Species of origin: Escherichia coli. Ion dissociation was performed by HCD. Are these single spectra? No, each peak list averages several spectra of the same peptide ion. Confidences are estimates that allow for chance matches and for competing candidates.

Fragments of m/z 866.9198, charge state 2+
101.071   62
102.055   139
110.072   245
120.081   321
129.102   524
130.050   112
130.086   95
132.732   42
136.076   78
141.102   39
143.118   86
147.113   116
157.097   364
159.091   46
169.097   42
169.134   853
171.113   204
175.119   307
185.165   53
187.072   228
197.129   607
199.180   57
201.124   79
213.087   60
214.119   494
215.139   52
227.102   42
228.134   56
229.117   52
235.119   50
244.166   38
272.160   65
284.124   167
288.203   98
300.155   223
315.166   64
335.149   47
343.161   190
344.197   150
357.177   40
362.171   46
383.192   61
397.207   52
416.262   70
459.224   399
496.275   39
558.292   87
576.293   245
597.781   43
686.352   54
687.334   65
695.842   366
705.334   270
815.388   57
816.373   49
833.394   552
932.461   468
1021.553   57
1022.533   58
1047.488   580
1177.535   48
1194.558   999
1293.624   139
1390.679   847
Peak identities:
175.119	y1 +R
288.203	y2 +I
416.262	y3 +Q
576.293	y4 +C[Carbamidomethyl]
705.334	y5 +E
833.394	y6 +Q
932.461	y7 +V
1047.488	y8 +D
1194.558	y9 +F
597.781	y9^2
1293.624	y10 +V
1390.679	y11 +P
695.842	y11^2
157.097	b1 +[Carbamyl]-L
214.119	b2 +G
343.161	b3 +E
686.352	b6 +PVF
815.388	y6-18
816.373	y6-17
1177.535	y9-17
129.102	a1
315.166	a3
169.134	internal PV-28
187.072	internal GE
197.129	internal PV
227.102	internal EP
228.134	internal VQ
284.124	internal GEP
344.197	internal PVF
357.177	internal VQE
362.171	internal VFD
383.192	internal GEPV
459.224	internal PVFD
558.292	internal PVFDV
101.071	imm. Q
102.055	imm. E
120.081	imm. F
Match: [Carbamyl]-LGEPVFDVQEC[Carbamidomethyl]QIR
Estimated confidence: 99%
Mods: carbamylation on the N-terminus and carbamidomethylation on C11
Elemental formula: C74H117N21O25S
Explained intensity: 82%
Bonds covered: 13 of 13
Source protein: DNA-directed RNA polymerase subunit beta (rpoB, P0A8V2)
Taxon: Escherichia coli
Order not shown by the fragments: none